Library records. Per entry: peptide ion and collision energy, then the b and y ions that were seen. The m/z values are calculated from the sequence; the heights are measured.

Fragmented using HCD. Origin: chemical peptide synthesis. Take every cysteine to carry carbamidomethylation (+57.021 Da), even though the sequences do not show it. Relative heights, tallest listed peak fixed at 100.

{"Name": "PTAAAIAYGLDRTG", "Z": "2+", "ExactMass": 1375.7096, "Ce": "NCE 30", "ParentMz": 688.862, "peakList": [[852.421, 100.0, "y8"], [412.219, 62.0, "b5"], [965.505, 62.0, "y9"], [781.384, 58.0, "y7"], [1036.542, 52.0, "y10"], [341.182, 50.0, "b4"], [1178.616, 46.0, "y12"], [618.321, 42.0, "y6"], [270.145, 39.0, "b3"], [1107.579, 31.0, "y11"], [199.108, 28.0, "b2"], [525.303, 22.0, "b6"], [1279.664, 21.0, "y13"], [333.188, 18.0, "y3"], [596.340, 12.0, "b7"], [483.256, 10.0, "y9++"], [561.299, 9.0, "y5"], [448.215, 7.0, "y4"], [600.822, 4.0, "b12++"], [651.346, 4.0, "b13++"], [759.404, 4.0, "b8"], [177.087, 2.0, "y2"]]}

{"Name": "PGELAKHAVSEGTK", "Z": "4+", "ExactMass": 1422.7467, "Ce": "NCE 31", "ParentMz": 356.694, "peakList": [[305.182, 100.0, "y3"], [521.257, 95.0, "y5"], [402.722, 89.0, "b8++"], [147.113, 69.0, "y1"], [367.203, 52.0, "b7++"], [284.124, 48.0, "b3"], [155.081, 36.0, "b2"], [397.208, 29.0, "b4"], [434.225, 26.0, "y4"], [248.160, 23.0, "y2"], [245.138, 15.0, "b7+++"], [468.245, 12.0, "b5"], [620.325, 12.0, "y6"], [452.256, 11.0, "b9++"], [414.714, 9.0, "y8++"], [596.340, 9.0, "b6"], [330.850, 6.0, "b10+++"], [495.772, 6.0, "b10++"], [514.280, 5.0, "y10++"], [691.362, 5.0, "y7"], [442.905, 4.0, "y13+++"], [261.132, 3.0, "y5++"]]}

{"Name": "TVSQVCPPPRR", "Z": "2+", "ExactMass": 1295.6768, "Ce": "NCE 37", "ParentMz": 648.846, "peakList": [[622.378, 100.0, "y5"], [175.119, 89.0, "y1"], [201.123, 79.0, "b2"], [548.788, 74.0, "y9++"], [782.409, 49.0, "y6"], [416.214, 30.0, "b4"], [1096.568, 25.0, "y9"], [311.693, 24.0, "y5++"], [391.708, 21.0, "y6++"], [881.477, 21.0, "y7"], [525.326, 18.0, "y4"], [1122.572, 17.0, "b10"], [598.322, 14.0, "y10++"], [515.282, 13.0, "b5"], [288.155, 12.0, "b3"], [505.272, 11.0, "y8++"], [428.273, 10.0, "y3"], [441.242, 6.0, "y7++"], [1009.536, 6.0, "y8"], [675.313, 4.0, "b6"]]}

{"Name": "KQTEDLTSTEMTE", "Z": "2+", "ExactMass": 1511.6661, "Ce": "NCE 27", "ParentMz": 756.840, "peakList": [[249.108, 100.0, "y2"], [1133.532, 52.6, "b10"], [1264.573, 33.0, "b11"], [683.314, 27.8, "b12++"], [148.060, 23.7, "y1"], [816.410, 23.7, "b7"], [715.362, 21.7, "b6"], [380.149, 20.6, "y3"], [903.442, 14.4, "b8"], [1004.490, 13.4, "b9"], [567.270, 10.3, "b10++"], [602.278, 9.3, "b5"], [487.251, 7.2, "b4"], [408.709, 6.2, "b7++"], [358.208, 3.1, "b3"], [697.271, 3.1, "y6"]]}

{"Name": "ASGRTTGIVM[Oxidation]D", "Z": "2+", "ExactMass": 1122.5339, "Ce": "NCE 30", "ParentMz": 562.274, "peakList": [[843.468, 100.0, "b9"], [281.080, 83.0, "y2"], [744.400, 67.0, "b8"], [380.149, 27.0, "y3"], [422.238, 13.0, "b9++"], [631.316, 8.0, "b7"], [495.755, 6.0, "b10++"], [372.704, 5.0, "b8++"], [473.247, 4.0, "b5"], [574.294, 4.0, "b6"], [965.472, 3.0, "y9"], [134.045, 2.0, "y1"], [159.076, 2.0, "b2"], [372.199, 2.0, "b4"], [550.254, 2.0, "y5"]]}

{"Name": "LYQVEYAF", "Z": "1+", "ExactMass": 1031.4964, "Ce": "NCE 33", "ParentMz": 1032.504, "peakList": [[405.213, 100.0, "b3"], [277.155, 38.0, "b2"], [504.282, 18.0, "b4"], [633.324, 12.0, "b5"], [237.123, 6.0, "y2"], [400.187, 5.0, "y3"], [796.388, 3.0, "b6"], [166.086, 2.0, "y1"]]}

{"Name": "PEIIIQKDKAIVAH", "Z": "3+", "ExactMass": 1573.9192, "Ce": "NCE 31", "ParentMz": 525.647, "peakList": [[156.077, 100.0, "y1"], [227.103, 79.0, "b2"], [674.914, 61.0, "b12++"], [340.187, 38.0, "b3"], [618.377, 36.0, "y11++"], [739.440, 33.0, "y13++"], [561.835, 29.0, "y10++"], [453.271, 19.0, "b4"], [510.303, 17.0, "y5"], [753.425, 12.0, "y7"], [326.182, 11.0, "y3"], [881.520, 9.0, "y8"], [505.293, 8.0, "y9++"], [638.398, 8.0, "y6"], [568.837, 7.0, "b10++"], [439.266, 6.0, "y4"], [441.264, 6.0, "y8++"], [566.355, 6.0, "b5"], [533.319, 5.0, "b9++"], [1009.579, 5.0, "y9"], [319.703, 4.0, "y6++"], [377.216, 4.0, "y7++"], [710.432, 4.0, "b13++"], [469.271, 3.0, "b8++"], [625.379, 3.0, "b11++"], [694.413, 3.0, "b6"]]}

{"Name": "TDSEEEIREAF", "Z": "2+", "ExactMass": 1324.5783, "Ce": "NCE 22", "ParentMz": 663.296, "peakList": [[580.757, 100.0, "b10++"], [217.082, 74.0, "b2"], [545.238, 62.0, "b9++"], [522.267, 60.0, "y4"], [166.086, 42.0, "y1"], [1109.511, 42.0, "y9"], [893.436, 40.0, "y7"], [635.351, 33.0, "y5"], [764.394, 32.0, "y6"], [1160.507, 23.0, "b10"], [237.123, 18.0, "y2"], [555.259, 18.0, "y9++"], [304.114, 17.0, "b3"], [433.157, 17.0, "b4"], [691.242, 17.0, "b6"], [1089.469, 15.0, "b9"], [562.199, 14.0, "b5"], [804.326, 14.0, "b7"], [1022.479, 14.0, "y8"], [960.427, 12.0, "b8"], [366.166, 8.0, "y3"], [480.717, 6.0, "b8++"], [612.773, 2.0, "y10++"], [1224.538, 2.0, "y10"], [447.222, 1.0, "y7++"]]}

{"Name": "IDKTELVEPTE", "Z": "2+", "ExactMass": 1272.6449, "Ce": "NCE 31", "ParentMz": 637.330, "peakList": [[346.161, 100.0, "y3"], [249.108, 45.0, "y2"], [928.499, 30.0, "b8"], [799.456, 28.0, "b7"], [700.388, 19.0, "b6"], [587.304, 17.0, "b5"], [148.060, 16.0, "y1"], [475.203, 14.0, "y4"], [458.261, 8.0, "b4"], [357.213, 6.0, "b3"], [229.118, 5.0, "b2"], [464.753, 3.0, "b8++"], [1160.568, 3.0, "y10"]]}

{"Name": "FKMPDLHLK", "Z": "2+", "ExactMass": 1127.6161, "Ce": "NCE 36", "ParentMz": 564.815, "peakList": [[722.420, 100.0, "y6"], [853.460, 66.0, "y7"], [276.171, 48.0, "b2"], [407.211, 48.0, "b3"], [510.340, 41.0, "y4"], [397.256, 30.0, "y3"], [260.197, 13.0, "y2"], [147.113, 9.0, "y1"], [625.367, 9.0, "y5"], [361.713, 6.0, "y6++"], [491.281, 3.0, "y8++"], [869.434, 2.0, "b7"], [981.555, 1.0, "y8"]]}

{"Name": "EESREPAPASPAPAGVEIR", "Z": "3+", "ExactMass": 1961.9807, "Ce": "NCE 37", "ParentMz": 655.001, "peakList": [[741.425, 100.0, "y7"], [909.515, 44.0, "y9"], [799.358, 43.0, "b7"], [371.216, 37.0, "y7++"], [644.373, 28.0, "y6"], [573.336, 27.0, "y5"], [288.203, 21.0, "y2"], [1054.480, 17.0, "b10"], [812.462, 16.0, "y8"], [967.448, 10.0, "b9"], [175.119, 9.0, "y1"], [996.547, 9.0, "y10"], [631.268, 7.0, "b5"], [448.709, 5.0, "b8++"], [1067.584, 5.0, "y11"], [484.228, 4.0, "b9++"], [502.226, 4.0, "b4"], [1222.570, 4.0, "b12"], [417.246, 3.0, "y3"], [728.321, 3.0, "b6"], [406.735, 2.0, "y8++"], [455.261, 2.0, "y9++"], [516.314, 2.0, "y4"], [527.744, 2.0, "b10++"], [852.955, 2.0, "y17++"], [1164.637, 2.0, "y12"], [259.092, 1.0, "b2"], [400.183, 1.0, "b7++"], [498.777, 1.0, "y10++"], [896.411, 1.0, "b8"]]}

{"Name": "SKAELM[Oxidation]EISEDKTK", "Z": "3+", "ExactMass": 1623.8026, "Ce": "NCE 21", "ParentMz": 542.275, "peakList": [[705.345, 100.0, "y12++"], [707.357, 49.0, "y6"], [216.134, 23.0, "b2"], [805.376, 22.0, "b7"], [403.192, 14.0, "b7++"], [354.182, 9.0, "y6++"], [338.670, 8.0, "b6++"], [410.724, 8.0, "y7++"], [503.250, 8.0, "b9++"], [605.305, 8.0, "y10++"], [620.325, 8.0, "y5"], [669.826, 8.0, "y11++"], [459.734, 7.0, "b8++"], [529.298, 6.0, "b5"], [676.333, 6.0, "b6"], [820.441, 6.0, "y7"], [548.763, 5.0, "y9++"], [949.484, 5.0, "y8"], [376.255, 4.0, "y3"], [416.214, 4.0, "b4"], [491.282, 4.0, "y4"], [625.284, 4.0, "b11++"], [689.332, 4.0, "b12++"], [739.856, 4.0, "b13++"], [147.113, 3.0, "y1"], [188.631, 3.0, "y3++"], [475.245, 3.0, "y8++"], [918.460, 3.0, "b8"], [287.171, 2.0, "b3"], [248.160, 1.0, "y2"], [1249.562, 1.0, "b11"]]}

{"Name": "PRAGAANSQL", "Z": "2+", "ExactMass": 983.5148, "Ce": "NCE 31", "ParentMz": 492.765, "peakList": [[638.337, 100.0, "b7"], [524.294, 68.0, "b6"], [363.188, 58.0, "b8++"], [319.672, 36.0, "b7++"], [725.369, 35.0, "b8"], [453.257, 27.0, "b5"], [853.427, 26.0, "b9"], [132.102, 14.0, "y1"], [254.161, 12.0, "b2"], [260.160, 8.0, "y2"], [427.217, 7.0, "b9++"], [262.651, 6.0, "b6++"], [382.220, 4.0, "b4"]]}

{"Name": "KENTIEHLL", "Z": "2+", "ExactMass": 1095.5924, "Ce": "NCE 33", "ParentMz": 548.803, "peakList": [[426.714, 100.0, "b7++"], [715.362, 47.0, "b6"], [852.421, 43.0, "b7"], [382.245, 19.0, "y3"], [483.256, 17.0, "b8++"], [245.186, 15.0, "y2"], [839.462, 12.0, "y7"], [968.505, 12.0, "y8"], [511.287, 9.0, "y4"], [586.320, 5.0, "b5"], [258.145, 4.0, "b2"], [624.372, 3.0, "y5"], [132.102, 2.0, "y1"], [372.188, 2.0, "b3"], [473.235, 2.0, "b4"]]}